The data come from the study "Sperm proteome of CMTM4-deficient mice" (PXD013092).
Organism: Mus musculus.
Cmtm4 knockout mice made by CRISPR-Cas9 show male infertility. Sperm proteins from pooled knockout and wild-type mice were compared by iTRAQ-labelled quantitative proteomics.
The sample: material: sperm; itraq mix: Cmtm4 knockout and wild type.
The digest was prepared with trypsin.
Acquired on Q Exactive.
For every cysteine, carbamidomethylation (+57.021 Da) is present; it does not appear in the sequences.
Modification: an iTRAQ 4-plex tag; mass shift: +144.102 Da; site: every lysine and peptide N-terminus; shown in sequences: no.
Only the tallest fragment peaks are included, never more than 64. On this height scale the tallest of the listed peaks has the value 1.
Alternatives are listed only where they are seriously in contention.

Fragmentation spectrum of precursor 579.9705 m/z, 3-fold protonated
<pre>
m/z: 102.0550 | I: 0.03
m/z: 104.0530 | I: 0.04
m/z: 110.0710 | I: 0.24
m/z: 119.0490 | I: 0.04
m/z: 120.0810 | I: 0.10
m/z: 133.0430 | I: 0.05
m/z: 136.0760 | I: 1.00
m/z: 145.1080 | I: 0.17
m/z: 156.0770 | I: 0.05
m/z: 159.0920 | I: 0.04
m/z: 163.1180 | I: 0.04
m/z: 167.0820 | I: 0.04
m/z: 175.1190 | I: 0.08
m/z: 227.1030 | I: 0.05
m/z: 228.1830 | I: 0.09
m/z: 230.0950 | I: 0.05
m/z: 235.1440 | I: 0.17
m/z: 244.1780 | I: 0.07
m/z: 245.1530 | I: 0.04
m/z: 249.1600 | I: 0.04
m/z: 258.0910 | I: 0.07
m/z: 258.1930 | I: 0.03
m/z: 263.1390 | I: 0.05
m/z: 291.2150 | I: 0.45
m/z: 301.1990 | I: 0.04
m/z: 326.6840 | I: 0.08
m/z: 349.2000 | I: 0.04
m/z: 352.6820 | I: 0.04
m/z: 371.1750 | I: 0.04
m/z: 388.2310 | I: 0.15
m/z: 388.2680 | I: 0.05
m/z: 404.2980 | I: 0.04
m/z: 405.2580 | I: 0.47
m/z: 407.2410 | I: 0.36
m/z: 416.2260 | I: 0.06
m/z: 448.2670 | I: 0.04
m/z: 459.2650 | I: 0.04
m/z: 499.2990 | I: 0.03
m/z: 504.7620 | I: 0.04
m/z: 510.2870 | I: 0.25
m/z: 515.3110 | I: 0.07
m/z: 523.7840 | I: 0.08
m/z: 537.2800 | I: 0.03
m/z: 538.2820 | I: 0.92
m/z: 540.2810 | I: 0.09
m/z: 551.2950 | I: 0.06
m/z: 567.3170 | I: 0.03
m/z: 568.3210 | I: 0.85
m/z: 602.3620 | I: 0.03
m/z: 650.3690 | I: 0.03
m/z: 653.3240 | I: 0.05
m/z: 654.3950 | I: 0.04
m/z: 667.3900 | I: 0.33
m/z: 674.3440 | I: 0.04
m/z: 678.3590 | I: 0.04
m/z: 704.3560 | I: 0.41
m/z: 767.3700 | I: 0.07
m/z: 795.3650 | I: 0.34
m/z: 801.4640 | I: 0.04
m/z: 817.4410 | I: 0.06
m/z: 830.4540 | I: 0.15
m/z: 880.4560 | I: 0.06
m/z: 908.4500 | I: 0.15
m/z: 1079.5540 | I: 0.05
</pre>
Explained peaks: 291.2150 = y1, 405.2580 = y2, 568.3210 = y3, 667.3900 = y4, 830.4540 = y5, 244.1780 = b1, 407.2410 = b2, 538.2820 = b3, 795.3650 = b5, 908.4500 = b6, 388.2310 = y2-NH3, 551.2950 = y3-NH3, 650.3690 = y4-NH3, 510.2870 = a3, 767.3700 = a5, 880.4560 = a6, 230.0950 = internal PC-CO, 235.1440 = internal YV-CO, 258.0910 = internal PC, 263.1390 = internal YV, 371.1750 = internal PCL, 104.0530 = imm M, 133.0430 = imm C(cam), 136.0760 = imm Y, 145.1080 = whole tag
Leading candidate: VYMPCLYVYNK
Probability correct: 99%
Runners-up: none close
Modified residues: only the fixed ones
Elemental formula: C76[13C]6H124N16[15N]2O19S2
Theoretical neutral mass: 1736.8874 Da
Share of listed intensity explained: 72%
Bond coverage: 9 of 10
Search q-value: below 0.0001
Protein's organism: Mus musculus
Stretches of unproven order: P4-C5